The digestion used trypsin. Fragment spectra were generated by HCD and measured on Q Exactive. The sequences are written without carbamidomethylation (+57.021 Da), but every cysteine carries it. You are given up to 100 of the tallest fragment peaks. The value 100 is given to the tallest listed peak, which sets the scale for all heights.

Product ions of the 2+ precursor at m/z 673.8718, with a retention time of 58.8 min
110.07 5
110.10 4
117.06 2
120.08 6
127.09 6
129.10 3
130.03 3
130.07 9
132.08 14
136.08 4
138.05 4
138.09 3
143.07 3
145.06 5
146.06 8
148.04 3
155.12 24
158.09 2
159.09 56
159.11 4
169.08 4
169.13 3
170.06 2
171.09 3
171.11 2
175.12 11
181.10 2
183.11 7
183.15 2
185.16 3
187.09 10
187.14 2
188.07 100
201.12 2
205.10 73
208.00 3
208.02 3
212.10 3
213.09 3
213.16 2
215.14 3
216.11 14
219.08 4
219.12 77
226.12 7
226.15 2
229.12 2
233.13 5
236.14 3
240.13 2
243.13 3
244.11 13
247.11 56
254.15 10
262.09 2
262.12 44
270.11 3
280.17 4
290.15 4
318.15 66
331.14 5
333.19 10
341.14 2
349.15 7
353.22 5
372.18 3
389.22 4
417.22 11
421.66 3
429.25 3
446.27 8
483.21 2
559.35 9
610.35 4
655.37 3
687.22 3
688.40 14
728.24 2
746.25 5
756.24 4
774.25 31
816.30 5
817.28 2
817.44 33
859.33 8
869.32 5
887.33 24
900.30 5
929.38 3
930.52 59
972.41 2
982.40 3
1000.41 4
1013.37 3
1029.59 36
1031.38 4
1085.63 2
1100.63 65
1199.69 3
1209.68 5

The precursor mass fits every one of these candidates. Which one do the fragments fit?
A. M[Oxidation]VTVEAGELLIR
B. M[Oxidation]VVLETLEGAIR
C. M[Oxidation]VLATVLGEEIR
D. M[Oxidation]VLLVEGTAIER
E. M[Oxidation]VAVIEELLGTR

E fits best. Matched b and y ions: 4 for A, 4 for B, 4 for C, 4 for D and 13 for E.

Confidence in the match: firm, 99%
Matched peaks:
  158.09 y1-17
  171.11 int. VA
  175.12 y1
  183.11 b2-64
  185.16 int. VI-28
  213.16 int. VI
  215.14 int. IE-28
  219.12 a2
  243.13 int. IE
  247.11 b2
  254.15 b3-64
  290.15 a3
  318.15 b3
  333.19 y3
  353.22 b4-64
  372.18 int. IEE
  389.22 a4
  417.22 b4
  429.25 y4-17
  446.27 y4
  559.35 y5
  688.40 y6
  817.44 y7
  930.52 y8
  1029.59 y9
  1100.63 y10
  1199.69 y11